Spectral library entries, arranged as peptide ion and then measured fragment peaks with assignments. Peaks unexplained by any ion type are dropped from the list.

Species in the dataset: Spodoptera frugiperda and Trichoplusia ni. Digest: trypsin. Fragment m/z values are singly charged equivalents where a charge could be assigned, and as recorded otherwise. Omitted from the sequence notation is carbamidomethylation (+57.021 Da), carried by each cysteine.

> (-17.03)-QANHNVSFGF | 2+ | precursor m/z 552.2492
120.081 | 100 <Imm-F>
166.086 | 86 <y1>
223.107 | 78 <y2>
406.181 | 9 <a4>
434.180 | 29 <b4>
520.222 | 9 <a5>
548.219 | 73 <b5>
647.289 | 45 <b6>
716.309 | 100 <b7-H2O>
734.326 | 32 <b7>
863.383 | 11 <b8-H2O>
938.409 | 25 <b9>
Match confidence: very high, 99%

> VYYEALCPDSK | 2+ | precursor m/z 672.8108
129.103 | 11 <y1-H2O>
130.086 | 2 <y1-NH3>
133.043 | 2 <Imm-C(cam)>
136.076 | 91 <Imm-Y>
147.113 | 3 <y1>
201.087 | 3 <int. EA>
213.088 | 2 <int. PD>
234.145 | 26 <y2>
235.144 | 88 <a2>
263.139 | 40 <b2>
265.117 | 15 <int. YE-CO>
274.121 | 2 <int. LC>
293.113 | 19 <int. YE>
299.139 | 15 <int. YY-CO>
327.132 | 9 <int. YY>
345.160 | 3 <int. ALC>
349.172 | 3 <y3>
364.151 | 18 <int. YEA>
373.117 | 6 <int. CPD>
426.204 | 2 <b3>
428.213 | 9 <y4-H2O>
446.225 | 94 <y4>
456.180 | 7 <int. YYE>
460.150 | 2 <int. CPDS>
477.231 | 2 <int. YEAL>
527.217 | 6 <int. YYEA>
541.745 | 2 <y9²⁺>
555.241 | 2 <b4>
588.247 | 6 <y5-H2O>
589.235 | 6 <y5-NH3>
606.255 | 55 <y5>
719.339 | 33 <y6>
790.376 | 71 <y7>
901.406 | 8 <y8-H2O>
919.424 | 59 <y8>
1064.462 | 2 <y9-H2O>
1082.484 | 100 <y9>
1245.540 | 14 <y10>
Match confidence: very high, 99%

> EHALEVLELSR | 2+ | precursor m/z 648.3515
175.120 | 13 <y1>
201.122 | 2 <int. LS>
229.119 | 2 <int. EV>
245.126 | 2 <y2-NH3>
249.099 | 33 <b2-H2O>
262.153 | 2 <y2>
267.109 | 45 <b2>
320.135 | 16 <b3-H2O>
322.189 | 7 <int. HAL>
338.146 | 27 <b3>
375.235 | 7 <y3>
433.221 | 4 <b4-H2O>
451.230 | 4 <b4>
504.284 | 4 <y4>
562.264 | 11 <b5-H2O>
583.832 | 12 <y10²⁺>
617.371 | 19 <y5>
639.343 | 11 <precursor-H2O²⁺>
661.329 | 3 <b6-H2O>
716.436 | 25 <y6>
845.475 | 49 <y7>
958.555 | 65 <y8>
1029.595 | 100 <y9>
Match confidence: very high, 99%

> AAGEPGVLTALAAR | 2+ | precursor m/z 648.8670
143.082 | 6 <b2>
155.081 | 4 <int. PG>
159.076 | 1 <int. GE-CO>
175.120 | 3 <y1>
187.072 | 8 <int. GE>
200.103 | 11 <b3>
215.138 | 1 <int. LT>
254.151 | 5 <int. PGV>
258.107 | 3 <int. AGE>
284.126 | 1 <int. GEP>
301.151 | 6 <a4>
329.146 | 3 <b4>
367.237 | 1 <int. PGVL>
430.278 | 3 <y4>
501.315 | 4 <y5>
602.364 | 12 <y6>
715.446 | 17 <y7>
814.509 | 4 <y8>
871.539 | 13 <y9>
951.555 | 1 <y10-NH3>
968.589 | 100 <y10>
1154.649 | 3 <y12>
Match confidence: very high, 99%

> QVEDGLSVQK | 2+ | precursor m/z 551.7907
129.102 | 89 <y1-H2O>
130.086 | 60 <y1-NH3>
147.113 | 72 <y1>
200.139 | 100 <a2>
210.124 | 22 <b2-H2O>
211.108 | 30 <b2-NH3>
228.134 | 24 <b2>
257.161 | 32 <y2-H2O>
258.145 | 71 <y2-NH3>
275.172 | 39 <y2>
284.088 | 15 <int. EDG-H2O>
302.098 | 13 <int. EDG>
374.242 | 16 <y3>
461.273 | 44 <y4>
542.785 | 15 <precursor-H2O²⁺>
624.298 | 15 <b6-H2O>
631.383 | 26 <y6>
711.332 | 16 <b7-H2O>
746.404 | 23 <y7>
857.435 | 15 <y8-H2O>
875.449 | 35 <y8>
Match confidence: very high, 99%